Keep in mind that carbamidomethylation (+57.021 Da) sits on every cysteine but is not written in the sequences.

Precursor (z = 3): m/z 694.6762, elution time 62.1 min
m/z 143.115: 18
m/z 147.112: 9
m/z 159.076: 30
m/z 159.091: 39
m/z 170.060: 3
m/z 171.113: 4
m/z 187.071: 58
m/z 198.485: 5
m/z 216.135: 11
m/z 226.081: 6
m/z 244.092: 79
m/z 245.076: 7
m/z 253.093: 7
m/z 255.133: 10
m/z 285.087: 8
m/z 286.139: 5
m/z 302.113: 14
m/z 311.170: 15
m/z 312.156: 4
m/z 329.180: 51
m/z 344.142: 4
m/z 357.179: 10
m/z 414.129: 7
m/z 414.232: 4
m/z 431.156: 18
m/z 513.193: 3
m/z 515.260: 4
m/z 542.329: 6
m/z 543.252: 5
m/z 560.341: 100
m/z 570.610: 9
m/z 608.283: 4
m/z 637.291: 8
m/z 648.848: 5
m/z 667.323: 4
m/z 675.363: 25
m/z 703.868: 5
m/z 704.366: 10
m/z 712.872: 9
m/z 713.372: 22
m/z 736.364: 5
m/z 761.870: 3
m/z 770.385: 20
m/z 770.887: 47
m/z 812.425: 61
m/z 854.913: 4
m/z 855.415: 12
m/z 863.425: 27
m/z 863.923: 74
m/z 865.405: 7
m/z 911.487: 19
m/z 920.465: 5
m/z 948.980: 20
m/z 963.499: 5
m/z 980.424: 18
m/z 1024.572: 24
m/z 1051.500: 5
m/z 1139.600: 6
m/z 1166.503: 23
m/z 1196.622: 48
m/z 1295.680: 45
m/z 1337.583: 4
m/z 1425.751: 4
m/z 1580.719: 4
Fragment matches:
147.112	y1 +K
560.341	y5
675.363	y6 +D
812.425	y7 +H
911.487	y8 +V
1024.572	y9 +L
1139.600	y10 +D
1196.622	y11 +G
1295.680	y12 +V
712.872	y13++ +E
770.385	y14++ +D
863.425	y15++ +W
187.071	b2 +GE
244.092	b3 +G
357.179	b4 +L
543.252	b5 +W
542.329	y5-H2O
329.180	y6-H2O++
703.868	y13-H2O++
704.366	y13-NH3++
761.870	y14-NH3++
854.913	y15-NH3++
226.081	b3-H2O
159.076	a2
515.260	a5
171.113	int(GL)
216.135	int(SK)
245.076	int(DE)
253.093	int(HD)
286.139	int(EVG)
302.113	int(WD)
344.142	int(DEV)
414.232	int(PTSK)
431.156	int(WDE)
159.091	imm(W)
Leading candidate: GEGLWDEVGDLVHDPTSKK
Confidence: 99%
Precursor error: +0.1 ppm
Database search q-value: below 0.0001
Protein: Serine hydrolase domain-containing protein (SMACR_03778, A0A8S8ZE55)
Protein positions: 199-217
Order not shown by the fragments: G1-E2, P15-K18

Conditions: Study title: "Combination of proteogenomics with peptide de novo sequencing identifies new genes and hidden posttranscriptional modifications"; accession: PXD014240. The sample was sourced from Sordaria macrospora. Conditions of this sample: strain: R19027 (wild type); genotype: wild type; genome: PRJNA391581; material: mycelium; time: 7 days; medium: BMM liquid medium; method: trypsin digestion, pH 8. Proteins were proteolysed with trypsin.